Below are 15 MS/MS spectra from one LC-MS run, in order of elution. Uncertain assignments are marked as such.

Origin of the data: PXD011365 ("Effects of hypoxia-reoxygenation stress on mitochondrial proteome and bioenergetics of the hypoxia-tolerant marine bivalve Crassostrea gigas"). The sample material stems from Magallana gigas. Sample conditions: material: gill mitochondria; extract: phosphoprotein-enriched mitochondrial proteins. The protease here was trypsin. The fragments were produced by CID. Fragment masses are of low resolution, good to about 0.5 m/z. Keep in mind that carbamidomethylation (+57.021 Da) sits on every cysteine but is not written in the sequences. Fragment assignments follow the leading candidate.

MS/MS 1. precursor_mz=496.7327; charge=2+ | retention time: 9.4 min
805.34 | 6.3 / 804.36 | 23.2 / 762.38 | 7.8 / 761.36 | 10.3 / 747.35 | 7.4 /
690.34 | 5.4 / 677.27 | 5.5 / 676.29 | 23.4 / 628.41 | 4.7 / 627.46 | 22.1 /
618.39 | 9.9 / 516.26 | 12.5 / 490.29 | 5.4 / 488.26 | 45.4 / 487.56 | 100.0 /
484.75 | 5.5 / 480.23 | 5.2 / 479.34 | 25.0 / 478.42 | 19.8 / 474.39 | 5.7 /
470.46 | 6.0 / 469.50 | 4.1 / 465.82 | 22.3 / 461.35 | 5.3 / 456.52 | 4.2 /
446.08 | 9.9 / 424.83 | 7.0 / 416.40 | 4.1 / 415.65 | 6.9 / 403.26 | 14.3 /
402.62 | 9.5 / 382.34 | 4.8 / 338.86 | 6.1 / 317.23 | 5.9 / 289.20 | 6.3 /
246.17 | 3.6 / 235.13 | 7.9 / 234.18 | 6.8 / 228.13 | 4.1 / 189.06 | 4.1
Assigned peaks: y2 +NR at 289.20, y3 +N at 403.26, y4 +L at 516.26, y5 +C at 676.29, y6 +A at 747.35, y7 +G at 804.36, y7 2+ at 402.62, y8 2+ +S at 446.08, b2 +TS at 189.06, b3 +G at 246.17, b4 +A at 317.23, b3-H2O at 228.13, parent-H2O 2+ at 487.56, y5 isotope at 677.27, y7 isotope at 805.34
Likeliest peptide: TSGACLNNR, probability 99%

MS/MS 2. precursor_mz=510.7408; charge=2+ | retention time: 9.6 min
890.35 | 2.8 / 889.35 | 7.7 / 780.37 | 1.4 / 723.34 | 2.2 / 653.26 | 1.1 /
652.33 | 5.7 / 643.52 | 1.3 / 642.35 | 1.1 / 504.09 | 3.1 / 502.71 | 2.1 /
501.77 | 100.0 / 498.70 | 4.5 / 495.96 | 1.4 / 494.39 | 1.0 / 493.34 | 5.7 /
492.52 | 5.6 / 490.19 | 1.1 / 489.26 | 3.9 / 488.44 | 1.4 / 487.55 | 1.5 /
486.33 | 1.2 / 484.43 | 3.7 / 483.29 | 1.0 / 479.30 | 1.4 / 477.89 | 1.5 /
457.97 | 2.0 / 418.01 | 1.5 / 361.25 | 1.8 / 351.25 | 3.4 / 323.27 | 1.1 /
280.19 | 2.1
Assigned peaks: b6 at 489.26, parent-H2O 2+ at 501.77, b6 isotope at 490.19
Likeliest peptide: DSGASAGGGVSR, probability 80% or something else, probability 20%

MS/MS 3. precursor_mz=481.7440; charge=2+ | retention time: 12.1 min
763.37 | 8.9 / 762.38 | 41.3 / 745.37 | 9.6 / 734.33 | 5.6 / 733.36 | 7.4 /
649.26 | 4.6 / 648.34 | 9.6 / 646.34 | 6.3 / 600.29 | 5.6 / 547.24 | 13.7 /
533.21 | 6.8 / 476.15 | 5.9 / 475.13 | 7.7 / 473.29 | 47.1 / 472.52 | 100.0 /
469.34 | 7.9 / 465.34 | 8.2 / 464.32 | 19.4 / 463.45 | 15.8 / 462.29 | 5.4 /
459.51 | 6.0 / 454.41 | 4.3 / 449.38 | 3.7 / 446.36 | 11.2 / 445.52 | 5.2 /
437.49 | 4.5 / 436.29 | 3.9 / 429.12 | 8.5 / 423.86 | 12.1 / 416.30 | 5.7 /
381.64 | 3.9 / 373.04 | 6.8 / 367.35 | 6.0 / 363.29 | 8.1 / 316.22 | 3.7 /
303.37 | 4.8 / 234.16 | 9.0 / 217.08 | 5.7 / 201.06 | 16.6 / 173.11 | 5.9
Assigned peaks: y2 +SK at 234.16, y3 +E at 363.29, y5 +AL at 547.24, y6 +T at 648.34, y7 +N at 762.38, y7 2+ at 381.64, y8 2+ +E at 446.36, b2 +AE at 201.06, b4 +NT at 416.30, b6 +AL at 600.29, y2-NH3 at 217.08, y7-NH3 at 745.37, a2 at 173.11, parent-H2O 2+ at 472.52, y6 isotope at 649.26, y7 isotope at 763.37
Likeliest peptide: AENTALESK, probability 99%

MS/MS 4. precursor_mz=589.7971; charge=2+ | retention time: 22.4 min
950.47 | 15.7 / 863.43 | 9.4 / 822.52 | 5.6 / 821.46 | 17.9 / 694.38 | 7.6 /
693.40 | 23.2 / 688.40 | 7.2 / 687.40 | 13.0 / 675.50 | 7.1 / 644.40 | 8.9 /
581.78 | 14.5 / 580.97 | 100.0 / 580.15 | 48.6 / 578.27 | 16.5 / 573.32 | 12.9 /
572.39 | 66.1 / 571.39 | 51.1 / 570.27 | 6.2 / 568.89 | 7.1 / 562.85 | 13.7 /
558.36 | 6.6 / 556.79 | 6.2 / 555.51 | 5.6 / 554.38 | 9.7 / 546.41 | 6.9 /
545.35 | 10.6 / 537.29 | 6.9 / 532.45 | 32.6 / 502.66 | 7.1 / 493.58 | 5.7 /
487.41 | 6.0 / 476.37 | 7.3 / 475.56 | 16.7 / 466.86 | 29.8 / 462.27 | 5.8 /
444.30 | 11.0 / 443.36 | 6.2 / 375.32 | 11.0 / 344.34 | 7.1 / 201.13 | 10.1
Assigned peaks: y6 at 578.27, y7 +D at 693.40, y8 +K at 821.46, y9 +E at 950.47, y10 2+ +L at 532.45, y9-H2O 2+ at 466.86, a2 at 201.13, parent-H2O 2+ at 580.97, y7 isotope at 694.38, y8 isotope at 822.52
Likeliest peptide: DLEKDSASVSK, probability 99%

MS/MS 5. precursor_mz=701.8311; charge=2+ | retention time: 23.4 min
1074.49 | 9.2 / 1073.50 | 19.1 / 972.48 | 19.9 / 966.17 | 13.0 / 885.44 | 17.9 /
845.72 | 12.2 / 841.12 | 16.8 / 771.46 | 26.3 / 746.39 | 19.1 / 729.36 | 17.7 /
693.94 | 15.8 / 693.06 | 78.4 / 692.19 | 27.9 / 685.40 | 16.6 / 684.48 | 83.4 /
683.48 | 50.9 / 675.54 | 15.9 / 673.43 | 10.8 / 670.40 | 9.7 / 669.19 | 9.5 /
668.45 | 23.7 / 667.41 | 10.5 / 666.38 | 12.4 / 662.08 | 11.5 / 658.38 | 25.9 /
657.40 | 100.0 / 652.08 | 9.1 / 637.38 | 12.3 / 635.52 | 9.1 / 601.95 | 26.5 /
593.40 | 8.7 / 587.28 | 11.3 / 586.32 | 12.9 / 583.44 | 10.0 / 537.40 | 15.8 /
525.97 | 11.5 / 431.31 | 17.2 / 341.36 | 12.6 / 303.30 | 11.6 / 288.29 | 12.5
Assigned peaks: y2 +QR at 303.30, y5 +PEQ at 657.40, y6 +N at 771.46, y7 +N at 885.44, y9 +TS at 1073.50, y9 2+ at 537.40, y10 2+ +E at 601.95, b7 at 746.39, b7-NH3 at 729.36, y3 or b4 at 431.31, y8 or b9 at 972.48, parent-H2O 2+ at 693.06, y9 isotope at 1074.49
Likeliest peptide: SLETSNNPEQQR, probability 99%

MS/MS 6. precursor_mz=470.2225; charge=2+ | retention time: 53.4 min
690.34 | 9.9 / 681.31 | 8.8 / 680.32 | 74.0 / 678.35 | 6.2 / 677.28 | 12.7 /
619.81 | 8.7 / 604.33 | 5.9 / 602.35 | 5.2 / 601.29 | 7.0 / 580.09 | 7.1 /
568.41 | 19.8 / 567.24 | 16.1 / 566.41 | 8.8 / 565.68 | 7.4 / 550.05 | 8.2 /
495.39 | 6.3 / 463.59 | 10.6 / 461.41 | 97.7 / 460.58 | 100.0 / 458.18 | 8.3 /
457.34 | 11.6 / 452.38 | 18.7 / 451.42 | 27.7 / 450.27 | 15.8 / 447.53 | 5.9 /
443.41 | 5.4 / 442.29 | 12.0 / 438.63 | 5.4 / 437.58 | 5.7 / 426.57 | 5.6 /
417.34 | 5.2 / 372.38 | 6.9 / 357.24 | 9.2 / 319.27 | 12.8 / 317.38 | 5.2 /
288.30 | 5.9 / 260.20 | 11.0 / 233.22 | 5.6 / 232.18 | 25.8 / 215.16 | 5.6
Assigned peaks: y2 +LR at 288.30, y3 +Y at 451.42, y4 +D at 566.41, y5 +N at 680.32, b2 +CV at 260.20, b3-NH3 at 357.24, a2 at 232.18, y5 isotope at 681.31
Likeliest peptide: CVNDYLR, probability 95%

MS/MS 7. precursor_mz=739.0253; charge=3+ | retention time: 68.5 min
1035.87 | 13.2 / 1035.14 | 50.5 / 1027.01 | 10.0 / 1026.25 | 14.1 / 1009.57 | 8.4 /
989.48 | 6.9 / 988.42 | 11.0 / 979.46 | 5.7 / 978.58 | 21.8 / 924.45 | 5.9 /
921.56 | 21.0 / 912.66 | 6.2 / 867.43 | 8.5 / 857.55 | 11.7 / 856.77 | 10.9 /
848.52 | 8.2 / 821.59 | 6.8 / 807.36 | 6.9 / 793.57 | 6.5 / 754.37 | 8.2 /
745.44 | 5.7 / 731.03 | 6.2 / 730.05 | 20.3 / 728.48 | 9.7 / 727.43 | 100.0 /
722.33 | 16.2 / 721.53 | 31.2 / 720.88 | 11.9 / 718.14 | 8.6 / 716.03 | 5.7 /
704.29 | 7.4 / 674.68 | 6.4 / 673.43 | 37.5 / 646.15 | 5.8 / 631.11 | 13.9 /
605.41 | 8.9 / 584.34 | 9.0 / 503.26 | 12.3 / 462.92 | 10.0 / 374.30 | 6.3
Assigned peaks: y3 +NIK at 374.30, y4 +E at 503.26, y6 +GA at 631.11, y7 +N at 745.44, y9 +NE at 988.42, y12 2+ +SSE at 646.15, y13 2+ +G at 674.68, b7 at 754.37, b8 +L at 867.43, b9 +G at 924.45, b9 2+ at 462.92, b16 2+ at 821.59, b17 2+ +A at 856.77, b18 2+ +E at 921.56, b19 2+ +N at 978.58, b20 2+ +I at 1035.14, b12-H2O 2+ or b6-H2O at 605.41, y9 isotope at 989.48
Likeliest peptide: HTVVVSMLGSSENENGAENIK, probability 99%

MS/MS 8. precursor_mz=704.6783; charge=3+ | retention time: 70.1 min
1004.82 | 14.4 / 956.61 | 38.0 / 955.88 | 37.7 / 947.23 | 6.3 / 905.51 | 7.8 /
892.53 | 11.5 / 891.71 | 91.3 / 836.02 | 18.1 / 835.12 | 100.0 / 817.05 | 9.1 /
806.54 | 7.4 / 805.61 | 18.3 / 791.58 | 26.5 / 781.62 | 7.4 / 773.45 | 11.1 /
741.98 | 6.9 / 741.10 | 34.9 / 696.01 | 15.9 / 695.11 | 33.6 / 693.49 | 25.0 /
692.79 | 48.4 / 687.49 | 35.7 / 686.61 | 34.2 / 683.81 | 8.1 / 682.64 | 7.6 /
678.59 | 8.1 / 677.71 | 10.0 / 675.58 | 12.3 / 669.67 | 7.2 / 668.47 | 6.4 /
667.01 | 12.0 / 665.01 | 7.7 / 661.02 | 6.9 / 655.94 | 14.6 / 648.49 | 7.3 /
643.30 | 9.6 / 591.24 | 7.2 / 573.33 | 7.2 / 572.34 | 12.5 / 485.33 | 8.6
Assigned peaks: y11 2+ at 591.24, y12 2+ +E at 655.94, y14 2+ +GI at 741.10, y15 2+ +T at 791.58, y16 2+ +S at 835.12, y17 2+ +L at 891.71, y18 2+ +E at 955.88, y19 3+ +S at 667.01
Likeliest peptide: NSELSTGIEVEDHNGNVIGK, probability 90%

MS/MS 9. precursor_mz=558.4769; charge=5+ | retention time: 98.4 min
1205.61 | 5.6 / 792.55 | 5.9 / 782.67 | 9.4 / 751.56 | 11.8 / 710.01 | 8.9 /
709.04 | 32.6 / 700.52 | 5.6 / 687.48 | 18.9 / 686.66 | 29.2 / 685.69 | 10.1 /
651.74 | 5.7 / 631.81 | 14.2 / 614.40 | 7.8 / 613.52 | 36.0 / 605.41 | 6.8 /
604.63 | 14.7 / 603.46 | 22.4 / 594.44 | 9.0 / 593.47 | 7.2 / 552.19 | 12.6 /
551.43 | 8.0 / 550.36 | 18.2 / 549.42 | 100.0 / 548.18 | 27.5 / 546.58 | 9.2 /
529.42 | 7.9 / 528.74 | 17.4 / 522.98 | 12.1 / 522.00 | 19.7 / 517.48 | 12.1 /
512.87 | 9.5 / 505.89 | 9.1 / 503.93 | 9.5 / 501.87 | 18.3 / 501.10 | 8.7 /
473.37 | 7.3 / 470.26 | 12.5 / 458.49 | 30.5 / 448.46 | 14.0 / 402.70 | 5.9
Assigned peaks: y8 2+ at 448.46, y9 2+ +D at 505.89, y10 2+ +S at 549.42, y11 2+ +Q at 613.52, y12 2+ +F at 686.66, y12 3+ at 458.49, y14 2+ +PN at 792.55, y14 3+ at 528.74, b10 at 1205.61, b10 2+ at 603.46, b11 2+ +P at 651.74, b12 2+ +N at 709.04, b13 2+ +F at 782.67
Likeliest peptide: FTLDWDKEVAPNFQSDPESAVHKK, probability 90%

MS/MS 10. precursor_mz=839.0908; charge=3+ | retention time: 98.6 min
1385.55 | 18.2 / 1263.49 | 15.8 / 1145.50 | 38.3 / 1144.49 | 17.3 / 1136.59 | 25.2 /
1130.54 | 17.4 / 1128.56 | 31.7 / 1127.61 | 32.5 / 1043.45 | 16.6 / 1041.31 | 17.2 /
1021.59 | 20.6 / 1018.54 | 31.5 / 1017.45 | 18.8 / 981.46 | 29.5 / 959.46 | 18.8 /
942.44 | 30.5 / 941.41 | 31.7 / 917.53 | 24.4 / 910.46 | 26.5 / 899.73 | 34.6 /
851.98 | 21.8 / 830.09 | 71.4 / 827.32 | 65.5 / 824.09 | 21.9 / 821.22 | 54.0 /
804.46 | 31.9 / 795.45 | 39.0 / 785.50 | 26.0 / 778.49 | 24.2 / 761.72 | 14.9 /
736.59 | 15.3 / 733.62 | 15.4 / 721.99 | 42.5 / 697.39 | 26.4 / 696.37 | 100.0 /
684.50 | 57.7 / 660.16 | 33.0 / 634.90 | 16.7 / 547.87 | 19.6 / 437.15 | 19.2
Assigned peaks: y7 at 696.37, y8 +V at 795.45, y10 +TM[+15.9949] at 1043.45, y11 +S at 1130.54, b8 at 785.50, b14 at 1385.55, b18 2+ at 910.46, b23 2+ at 1136.59, b13-H2O 2+ at 634.90, b14-H2O 2+ at 684.50, b17-H2O 2+ at 851.98, b23-H2O 2+ at 1127.61, b16-H2O 2+ or y8-NH3 at 778.49, y7 isotope at 697.39
Likeliest peptide: LTWGGVGNPSSETVSTM[+15.9949]VPLNGAPK, probability 90%

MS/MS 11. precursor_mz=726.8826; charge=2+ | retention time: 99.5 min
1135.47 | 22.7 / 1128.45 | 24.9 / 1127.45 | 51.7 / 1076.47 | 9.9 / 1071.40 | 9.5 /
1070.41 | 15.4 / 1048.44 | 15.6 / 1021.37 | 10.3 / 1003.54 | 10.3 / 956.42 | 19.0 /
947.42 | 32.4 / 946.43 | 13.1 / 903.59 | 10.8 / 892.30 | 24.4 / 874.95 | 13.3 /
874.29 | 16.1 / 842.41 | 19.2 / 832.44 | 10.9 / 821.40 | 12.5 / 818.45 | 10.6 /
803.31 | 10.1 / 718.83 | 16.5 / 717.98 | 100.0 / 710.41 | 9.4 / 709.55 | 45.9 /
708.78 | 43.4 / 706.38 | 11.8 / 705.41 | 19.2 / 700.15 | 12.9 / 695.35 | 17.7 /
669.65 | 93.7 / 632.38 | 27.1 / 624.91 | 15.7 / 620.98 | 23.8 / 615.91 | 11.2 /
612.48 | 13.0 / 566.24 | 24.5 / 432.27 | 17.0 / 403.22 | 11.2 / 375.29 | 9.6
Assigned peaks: y3 +DIK at 375.29, y4 +G at 432.27, y6 +TV at 632.38, y8 +TV at 832.44, y9 +D at 947.42, y10 +T at 1048.44, y11 +S at 1135.47, y12 2+ +L at 624.91, b6 at 620.98, b8 +TV at 821.40, b10 +TV at 1021.37, b8-H2O at 803.31, b10-H2O at 1003.54, parent-H2O 2+ at 717.98
Likeliest peptide: GFLSTDTVTVGDIK, probability 99%

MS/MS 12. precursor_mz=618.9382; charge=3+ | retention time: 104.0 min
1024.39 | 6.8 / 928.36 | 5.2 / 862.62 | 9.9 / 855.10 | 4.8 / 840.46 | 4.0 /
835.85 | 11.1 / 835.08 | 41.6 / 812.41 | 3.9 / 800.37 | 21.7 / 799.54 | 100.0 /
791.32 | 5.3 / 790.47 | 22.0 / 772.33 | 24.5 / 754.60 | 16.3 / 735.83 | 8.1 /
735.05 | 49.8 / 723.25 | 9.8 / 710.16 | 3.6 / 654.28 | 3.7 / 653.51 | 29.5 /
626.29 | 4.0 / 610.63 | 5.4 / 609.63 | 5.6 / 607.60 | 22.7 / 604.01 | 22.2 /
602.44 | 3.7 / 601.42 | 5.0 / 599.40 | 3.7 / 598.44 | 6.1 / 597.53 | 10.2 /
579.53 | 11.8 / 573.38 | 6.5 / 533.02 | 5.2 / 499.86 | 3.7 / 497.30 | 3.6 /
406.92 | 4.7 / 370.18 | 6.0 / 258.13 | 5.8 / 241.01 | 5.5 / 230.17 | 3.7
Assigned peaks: y4 at 497.30, y5 +E at 626.29, y7 +SV at 812.41, y7 2+ at 406.92, y8 2+ +W at 499.86, y9 2+ +F at 573.38, y10 2+ +C at 653.51, y11 2+ +Y at 735.05, y12 2+ +E at 799.54, y13 2+ +A at 835.08, b2 +WA at 258.13, b5 +EYC at 710.16, b12 2+ at 772.33, y12-H2O 2+ at 790.47, a2 at 230.17
Likeliest peptide: WAEYCFWSVEQGHR, probability 99%

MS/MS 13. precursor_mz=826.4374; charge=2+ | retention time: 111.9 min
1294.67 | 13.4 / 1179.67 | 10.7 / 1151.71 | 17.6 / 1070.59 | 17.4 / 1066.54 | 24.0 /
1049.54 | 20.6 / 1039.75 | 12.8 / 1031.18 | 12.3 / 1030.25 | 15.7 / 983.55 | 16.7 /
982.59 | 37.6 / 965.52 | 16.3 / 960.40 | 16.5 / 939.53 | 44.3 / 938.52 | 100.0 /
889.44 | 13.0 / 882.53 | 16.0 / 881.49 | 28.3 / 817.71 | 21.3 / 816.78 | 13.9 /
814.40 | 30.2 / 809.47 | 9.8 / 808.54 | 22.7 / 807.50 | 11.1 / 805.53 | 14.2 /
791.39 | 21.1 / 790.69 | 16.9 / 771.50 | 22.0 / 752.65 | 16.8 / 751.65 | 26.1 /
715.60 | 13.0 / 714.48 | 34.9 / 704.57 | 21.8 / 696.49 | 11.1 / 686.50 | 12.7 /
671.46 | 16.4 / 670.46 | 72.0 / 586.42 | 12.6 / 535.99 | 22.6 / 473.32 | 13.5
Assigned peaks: y6 at 670.46, y8 +PN at 881.49, y9 +G at 938.52, y10 +Q at 1066.54, y11 +L at 1179.67, y12 +D at 1294.67, y13 2+ +L at 704.57, b4 at 473.32, b5 +L at 586.42, b6 +Q at 714.48, b7 +G at 771.50, b9 +PN at 982.59, b6-H2O at 696.49, b9-NH3 at 965.52, a6 at 686.50, parent-H2O 2+ at 817.71, y6 isotope at 671.46, b6 isotope at 715.60, y8 isotope at 882.53, y9 isotope at 939.53, b9 isotope at 983.55
Likeliest peptide: MLLDLQGPNPPDITK, probability 99%

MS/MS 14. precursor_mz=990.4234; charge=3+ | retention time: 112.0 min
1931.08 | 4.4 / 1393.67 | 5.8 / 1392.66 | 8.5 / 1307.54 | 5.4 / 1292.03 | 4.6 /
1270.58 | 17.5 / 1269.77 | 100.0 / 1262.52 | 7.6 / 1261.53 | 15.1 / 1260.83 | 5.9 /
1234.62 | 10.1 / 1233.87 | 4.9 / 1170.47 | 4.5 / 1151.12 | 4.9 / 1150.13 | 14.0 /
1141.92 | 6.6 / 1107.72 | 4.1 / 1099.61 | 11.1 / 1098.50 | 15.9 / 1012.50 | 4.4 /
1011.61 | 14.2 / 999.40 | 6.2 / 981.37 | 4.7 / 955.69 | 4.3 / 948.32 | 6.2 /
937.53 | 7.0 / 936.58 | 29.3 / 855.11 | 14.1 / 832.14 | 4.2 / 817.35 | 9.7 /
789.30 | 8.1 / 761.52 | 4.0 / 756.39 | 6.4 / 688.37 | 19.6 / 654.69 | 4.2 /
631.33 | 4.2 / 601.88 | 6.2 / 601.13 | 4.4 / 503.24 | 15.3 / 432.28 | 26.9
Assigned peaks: y3 +PCR at 432.28, y4 +A at 503.24, y5 +Q at 631.33, y6 +G at 688.37, y7 +E at 817.35, y8 +M at 948.32, y11 +CQA at 1307.54, y14 2+ +GNV at 789.30, y15 2+ +M at 855.11, y16 2+ +Y at 936.58, y19 2+ +NEV at 1107.72, b8 at 756.39, b10 +NE at 999.40, b11 +V at 1098.50, b12 +Y at 1261.53, b13 +M at 1392.66, b16 2+ +GNV at 832.14, b19 2+ +CQA at 1011.61, b22 2+ +MEG at 1170.47, b23 2+ +Q at 1233.87, b24 2+ +A at 1269.77, b10-H2O at 981.37, b11 isotope at 1099.61, b12 isotope at 1262.52, b13 isotope at 1393.67
Likeliest peptide: AGIQGDDVNEVYMGNVCQAMEGQAPCR, probability 90%

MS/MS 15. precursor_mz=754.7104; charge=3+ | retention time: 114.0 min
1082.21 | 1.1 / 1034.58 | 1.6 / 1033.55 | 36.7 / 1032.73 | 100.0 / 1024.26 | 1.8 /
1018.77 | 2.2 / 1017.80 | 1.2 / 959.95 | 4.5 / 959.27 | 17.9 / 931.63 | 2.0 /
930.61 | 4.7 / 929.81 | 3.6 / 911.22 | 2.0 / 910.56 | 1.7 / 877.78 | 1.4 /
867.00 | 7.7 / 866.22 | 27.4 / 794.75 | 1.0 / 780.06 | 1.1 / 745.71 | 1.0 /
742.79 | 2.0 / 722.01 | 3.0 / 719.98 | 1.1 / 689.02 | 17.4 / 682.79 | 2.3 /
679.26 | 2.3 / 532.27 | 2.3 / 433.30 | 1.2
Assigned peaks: y16 2+ at 866.22, y17 2+ +E at 930.61, y18 2+ +G at 959.27, y19 2+ +F at 1032.73, y19 3+ at 689.02, y20 3+ +V at 722.01, b5 at 532.27, b14 2+ at 679.26
Likeliest peptide: VVFGEPIAASLGTDGTHYWNK, probability 90%